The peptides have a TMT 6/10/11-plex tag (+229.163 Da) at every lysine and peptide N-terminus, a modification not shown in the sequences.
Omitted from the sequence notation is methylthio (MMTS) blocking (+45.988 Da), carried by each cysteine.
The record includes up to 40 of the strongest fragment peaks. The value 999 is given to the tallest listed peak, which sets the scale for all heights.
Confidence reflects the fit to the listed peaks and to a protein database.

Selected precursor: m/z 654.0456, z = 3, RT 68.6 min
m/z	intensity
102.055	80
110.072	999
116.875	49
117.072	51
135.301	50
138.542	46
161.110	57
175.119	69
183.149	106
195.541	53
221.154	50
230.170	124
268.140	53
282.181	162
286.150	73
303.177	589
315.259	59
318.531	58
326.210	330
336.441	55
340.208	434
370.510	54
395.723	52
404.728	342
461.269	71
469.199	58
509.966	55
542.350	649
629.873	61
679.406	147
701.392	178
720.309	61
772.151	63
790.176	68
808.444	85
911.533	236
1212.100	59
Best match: LAAGHELQPLAIVDQR (confidence 99%)
Mods: only the fixed ones
Precursor error: +2.3 ppm
Intensity explained: 75%
Cleavages seen: 8 of 15
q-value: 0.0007
Organism: Oryctolagus cuniculus
Neutral mass: 1959.115 Da
Peak identities: imm(E) 102.055, imm(H) 110.072, y(1) 175.119, cleaved tag 230.170, internal PLA 282.181, y(2)-17 286.150, y(2) 303.177, a(1) 315.259, b(5)^2 340.208, b(6)-18^2 395.723, b(6)^2 404.728, b(7)^2 461.269, b(4) 542.350, b(5) 679.406, y(6) 701.392, b(6) 808.444, y(8) 911.533

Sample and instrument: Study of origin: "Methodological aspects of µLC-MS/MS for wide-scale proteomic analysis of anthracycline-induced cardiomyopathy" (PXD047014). The sample under study is from Oryctolagus cuniculus. Sample conditions: strain: New Zealand White; material: left ventricular myocardium; tmt channels: daunorubicin-treated and saline control, 3 animals each. The proteins were cleaved with trypsin. Note that the data were acquired on Q Exactive with HCD fragmentation.